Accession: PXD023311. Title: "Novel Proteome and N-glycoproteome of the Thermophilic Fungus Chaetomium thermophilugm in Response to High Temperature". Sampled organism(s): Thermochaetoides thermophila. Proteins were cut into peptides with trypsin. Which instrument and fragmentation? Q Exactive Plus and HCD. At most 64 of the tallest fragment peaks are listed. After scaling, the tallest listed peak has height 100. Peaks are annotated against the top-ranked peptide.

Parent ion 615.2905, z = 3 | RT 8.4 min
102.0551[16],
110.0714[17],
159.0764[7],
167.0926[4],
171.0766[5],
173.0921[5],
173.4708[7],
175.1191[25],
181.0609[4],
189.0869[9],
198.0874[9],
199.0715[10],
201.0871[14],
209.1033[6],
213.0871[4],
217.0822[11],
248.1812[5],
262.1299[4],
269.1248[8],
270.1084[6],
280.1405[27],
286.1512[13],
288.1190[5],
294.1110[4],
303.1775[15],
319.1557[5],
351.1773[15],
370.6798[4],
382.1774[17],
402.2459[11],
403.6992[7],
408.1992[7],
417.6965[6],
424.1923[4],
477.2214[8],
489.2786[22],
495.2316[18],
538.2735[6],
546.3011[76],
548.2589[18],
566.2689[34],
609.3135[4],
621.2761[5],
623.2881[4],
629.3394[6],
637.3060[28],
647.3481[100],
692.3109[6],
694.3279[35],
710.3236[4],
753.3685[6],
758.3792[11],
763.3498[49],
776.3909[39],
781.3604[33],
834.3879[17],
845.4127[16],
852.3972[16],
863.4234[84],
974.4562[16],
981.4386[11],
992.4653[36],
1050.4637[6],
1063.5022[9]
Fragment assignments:
175.1191  y(1)
303.1775  y(2)
402.2459  y(3)
489.2786  y(4)
546.3011  y(5)
647.3481  y(6)
776.3909  y(7)
863.4234  y(8)
992.4653  y(9)
1063.5022  y(10)
280.1405  b(3)
351.1773  b(4)
408.1992  b(5)
495.2316  b(6)
566.2689  b(7)
637.3060  b(8)
319.1557  b(8) 2+
694.3279  b(9)
781.3604  b(10)
852.3972  b(11)
981.4386  b(12)
286.1512  y(2)-NH3
629.3394  y(6)-H2O
758.3792  y(7)-H2O
845.4127  y(8)-H2O
974.4562  y(9)-H2O
710.3236  y(15)-NH3 2+
262.1299  b(3)-H2O
477.2214  b(6)-H2O
548.2589  b(7)-H2O
763.3498  b(10)-H2O
382.1774  b(10)-H2O 2+
834.3879  b(11)-H2O
417.6965  b(11)-H2O 2+
1050.4637  b(13)-H2O
538.2735  a(7)
609.3135  a(8)
753.3685  a(10)
159.0764  internal-SA
173.0921  internal-AE-CO
189.0869  internal-ES-CO
199.0715  internal-ES-H2O
201.0871  internal-AE
209.1033  internal-AH
217.0822  internal-ES
270.1084  internal-SAE-H2O
288.1190  internal-SAE
102.0551  immonium E
110.0714  immonium H
Putative peptide: AAHAGSAAGSAESETGSVQR
P(correct): 99%
Chemical formula: C72H118N26O31; Intensity explained: 92%; Cleavages seen: 17 of 19; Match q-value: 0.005; From protein: Eukaryotic translation initiation factor 3 subunit A (TIF32, G0SHB1); Residues: 524-543; Taxon: Chaetomium thermophilum; Neutral mass: 1842.850 Da; Order not fixed by the main ion series: A1-H3